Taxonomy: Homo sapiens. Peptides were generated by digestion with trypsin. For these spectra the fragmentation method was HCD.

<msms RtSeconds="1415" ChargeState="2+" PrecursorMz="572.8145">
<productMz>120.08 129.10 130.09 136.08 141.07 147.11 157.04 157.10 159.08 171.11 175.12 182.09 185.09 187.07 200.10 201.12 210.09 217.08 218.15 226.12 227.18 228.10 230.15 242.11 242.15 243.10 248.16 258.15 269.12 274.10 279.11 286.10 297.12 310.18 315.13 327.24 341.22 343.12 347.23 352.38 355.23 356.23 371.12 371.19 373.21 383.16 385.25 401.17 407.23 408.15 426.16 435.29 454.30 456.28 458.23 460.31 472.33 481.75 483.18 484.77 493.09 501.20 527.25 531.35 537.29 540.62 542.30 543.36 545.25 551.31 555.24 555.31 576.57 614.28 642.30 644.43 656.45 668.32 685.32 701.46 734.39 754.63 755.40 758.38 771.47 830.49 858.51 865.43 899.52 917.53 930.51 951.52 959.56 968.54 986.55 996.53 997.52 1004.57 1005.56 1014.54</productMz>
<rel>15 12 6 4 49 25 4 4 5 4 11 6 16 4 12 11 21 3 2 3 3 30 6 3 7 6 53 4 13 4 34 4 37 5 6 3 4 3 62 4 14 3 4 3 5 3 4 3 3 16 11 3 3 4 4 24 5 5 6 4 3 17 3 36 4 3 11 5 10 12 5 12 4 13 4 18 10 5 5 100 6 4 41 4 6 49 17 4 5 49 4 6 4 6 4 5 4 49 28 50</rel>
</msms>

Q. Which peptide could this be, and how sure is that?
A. (+43.01)-PSSEGLAIVTK - 99%

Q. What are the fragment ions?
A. y1-H2O (129.10), y1-NH3 (130.09), b1 (141.07), y1 (147.11), internal EG-CO (159.08), internal GL (171.11), internal EG (187.07), a2 (200.10), internal VT (201.12), b2-H2O (210.09), internal SE (217.08), b2 (228.10), y2-H2O (230.15), internal GLA (242.15), y2 (248.16), internal SEG (274.10), b3-H2O (297.12), b3 (315.13), y3 (347.23), internal GLAI (355.23), internal EGLA (371.19), internal AIVT (385.25), b4-H2O (426.16), y4 (460.31), b5-H2O (483.18), b5 (501.20), y5 (531.35), b6 (614.28), y6 (644.43), b7 (685.32), y7 (701.46), y8 (830.49), y9-H2O (899.52), y9 (917.53), y10-H2O (986.55), y10 (1004.57)

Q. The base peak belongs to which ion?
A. m/z 701.46 = y7; the last 7 residues (GLAIVTK), charge 1+.

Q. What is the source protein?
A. RNA-binding protein RO60 (RO60, P10155), residues 190 to 200.